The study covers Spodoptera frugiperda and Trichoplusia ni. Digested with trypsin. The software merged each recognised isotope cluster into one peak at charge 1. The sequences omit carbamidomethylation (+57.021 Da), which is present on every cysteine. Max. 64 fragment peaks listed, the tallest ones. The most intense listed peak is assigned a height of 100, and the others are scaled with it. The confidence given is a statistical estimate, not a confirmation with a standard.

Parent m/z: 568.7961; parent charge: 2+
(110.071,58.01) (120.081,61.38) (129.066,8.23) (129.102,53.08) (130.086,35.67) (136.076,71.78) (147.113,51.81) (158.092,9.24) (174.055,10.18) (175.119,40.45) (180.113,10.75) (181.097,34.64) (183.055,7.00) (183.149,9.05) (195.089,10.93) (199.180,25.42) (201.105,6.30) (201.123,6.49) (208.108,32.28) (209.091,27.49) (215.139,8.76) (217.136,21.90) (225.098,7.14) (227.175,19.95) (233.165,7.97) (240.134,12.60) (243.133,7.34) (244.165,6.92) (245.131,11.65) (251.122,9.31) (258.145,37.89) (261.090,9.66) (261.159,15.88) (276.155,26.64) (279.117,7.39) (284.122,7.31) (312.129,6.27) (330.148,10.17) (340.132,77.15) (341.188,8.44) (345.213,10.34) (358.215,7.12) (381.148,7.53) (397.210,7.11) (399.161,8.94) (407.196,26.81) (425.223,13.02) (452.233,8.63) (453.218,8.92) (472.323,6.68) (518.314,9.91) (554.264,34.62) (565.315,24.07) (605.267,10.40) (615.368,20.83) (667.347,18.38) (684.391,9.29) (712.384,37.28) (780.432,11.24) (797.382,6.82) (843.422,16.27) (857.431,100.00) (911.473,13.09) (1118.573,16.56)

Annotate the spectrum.
147.113  y(1)
276.155  y(2)
407.196  y(3)
554.264  y(4)
667.347  y(5)
780.432  y(6)
911.473  y(7)
129.102  y(1)-H2O
130.086  y(1)-NH3
258.145  y(2)-H2O
208.108  b(2)-H2O
209.091  b(2)-NH3
340.132  b(3)-NH3
452.233  b(4)-H2O
453.218  b(4)-NH3
565.315  b(5)-H2O
712.384  b(6)-H2O
843.422  b(7)-H2O
199.180  internal-LL-CO
217.136  internal-ML-CO
227.175  internal-LL
233.165  internal-LF-CO
245.131  internal-ML
251.122  internal-FM-CO
261.090  internal-ME
261.159  internal-LF
279.117  internal-FM
358.215  internal-MLL
120.081  F immonium

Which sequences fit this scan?
1. QPMLLFMEK | 99%